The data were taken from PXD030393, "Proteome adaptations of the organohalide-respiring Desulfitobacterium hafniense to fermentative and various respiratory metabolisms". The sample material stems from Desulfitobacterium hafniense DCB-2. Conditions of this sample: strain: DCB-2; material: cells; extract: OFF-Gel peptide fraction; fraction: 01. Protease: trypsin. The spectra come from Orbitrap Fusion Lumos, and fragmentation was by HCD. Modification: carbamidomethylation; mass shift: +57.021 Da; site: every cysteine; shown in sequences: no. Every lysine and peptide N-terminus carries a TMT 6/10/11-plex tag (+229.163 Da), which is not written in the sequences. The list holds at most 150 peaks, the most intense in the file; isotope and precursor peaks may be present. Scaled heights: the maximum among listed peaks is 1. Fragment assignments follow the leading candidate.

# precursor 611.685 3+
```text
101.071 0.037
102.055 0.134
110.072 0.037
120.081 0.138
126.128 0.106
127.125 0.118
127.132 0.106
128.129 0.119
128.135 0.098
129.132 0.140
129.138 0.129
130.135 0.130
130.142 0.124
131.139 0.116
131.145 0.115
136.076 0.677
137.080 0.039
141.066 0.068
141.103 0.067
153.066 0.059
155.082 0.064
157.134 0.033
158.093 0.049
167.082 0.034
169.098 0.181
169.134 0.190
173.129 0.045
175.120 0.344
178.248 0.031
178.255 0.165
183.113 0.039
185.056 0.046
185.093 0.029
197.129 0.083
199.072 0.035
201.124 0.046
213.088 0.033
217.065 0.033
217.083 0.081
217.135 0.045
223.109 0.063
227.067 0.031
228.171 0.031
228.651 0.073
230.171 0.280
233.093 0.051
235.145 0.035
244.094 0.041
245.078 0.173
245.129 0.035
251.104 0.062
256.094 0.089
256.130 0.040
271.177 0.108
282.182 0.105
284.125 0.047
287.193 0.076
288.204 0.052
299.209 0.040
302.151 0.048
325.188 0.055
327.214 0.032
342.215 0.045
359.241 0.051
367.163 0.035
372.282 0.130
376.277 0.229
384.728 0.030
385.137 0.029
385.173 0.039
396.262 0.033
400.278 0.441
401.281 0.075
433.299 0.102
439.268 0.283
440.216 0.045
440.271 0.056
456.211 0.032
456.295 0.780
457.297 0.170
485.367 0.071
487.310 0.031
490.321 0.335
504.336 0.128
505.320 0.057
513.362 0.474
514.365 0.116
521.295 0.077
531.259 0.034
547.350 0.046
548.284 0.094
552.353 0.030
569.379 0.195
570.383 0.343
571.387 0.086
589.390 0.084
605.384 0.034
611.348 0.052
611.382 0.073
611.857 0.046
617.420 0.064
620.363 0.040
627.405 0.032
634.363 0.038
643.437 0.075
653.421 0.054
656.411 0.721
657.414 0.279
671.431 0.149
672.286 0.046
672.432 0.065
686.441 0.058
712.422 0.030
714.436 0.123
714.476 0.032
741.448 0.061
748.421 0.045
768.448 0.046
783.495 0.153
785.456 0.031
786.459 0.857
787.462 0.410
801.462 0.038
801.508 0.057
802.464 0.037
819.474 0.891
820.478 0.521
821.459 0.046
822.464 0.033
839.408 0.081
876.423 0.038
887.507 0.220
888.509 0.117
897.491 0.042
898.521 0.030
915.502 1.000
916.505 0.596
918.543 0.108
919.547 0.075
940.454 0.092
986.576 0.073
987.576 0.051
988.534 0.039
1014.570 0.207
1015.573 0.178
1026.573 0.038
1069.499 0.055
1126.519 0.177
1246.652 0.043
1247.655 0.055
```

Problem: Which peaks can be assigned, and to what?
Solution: 102.055 (imm E); 126.128 (tag reporter); 127.125 (tag reporter); 127.132 (tag reporter); 128.129 (tag reporter); 128.135 (tag reporter); 129.132 (tag reporter); 129.138 (tag reporter); 130.135 (tag reporter); 130.142 (tag reporter); 131.139 (tag reporter); 131.145 (tag reporter); 136.076 (imm Y); 137.080 (imm Y+i); 141.103 (int(PA-CO)); 158.093 (y1-NH3); 169.098 (int(PA)); 173.129 (int(SL-CO)); 175.120 (y1); 183.113 (int(SL-H2O)); 199.072 (int(TD-H2O)); 201.124 (int(SL)); 217.083 (int(TD)); 223.109 (int(YS-CO)); 227.067 (int(DE-H2O)); 228.651 (y4^2); 230.171 (cleaved tag); 233.093 (int(YS-H2O)); 245.078 (int(DE)); 251.104 (int(YS)); 271.177 (y2-NH3); 282.182 (int(LPA)); 287.193 (b1); 288.204 (y2); 342.215 (y3-NH3); 359.241 (y3); 372.282 (a2); 400.278 (b2); 401.281 (b2+i); 439.268 (y4-NH3); 440.271 (y4-NH3+i); 456.295 (y4); 457.297 (y4+i); 485.367 (a3); 513.362 (b3); 514.365 (b3+i); 552.353 (y5-NH3); 569.379 (y5); 570.383 (b4); 571.387 (b4+i); 643.437 (a5); 653.421 (b5-H2O); 656.411 (y6); 657.414 (y6+i); 671.431 (b5); 672.432 (b5+i); 768.448 (b6-H2O); 786.459 (b6); 787.462 (b6+i); 801.462 (y7-H2O); 802.464 (y7-H2O+i); 819.474 (y7); 820.478 (y7+i); 887.507 (a7); 888.509 (a7+i); 897.491 (b7-H2O); 915.502 (b7); 916.505 (b7+i); 918.543 (y8); 919.547 (y8+i); 986.576 (a8); 987.576 (a8+i); 1014.570 (b8); 1015.573 (b8+i); 1246.652 (b10-H2O); 1247.655 (b10-H2O+i)

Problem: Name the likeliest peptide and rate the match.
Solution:
* GLIGTDEVYSLPALR (99%)

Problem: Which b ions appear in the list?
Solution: b1, b2, b3, b4, b5, b6, b7 and b8.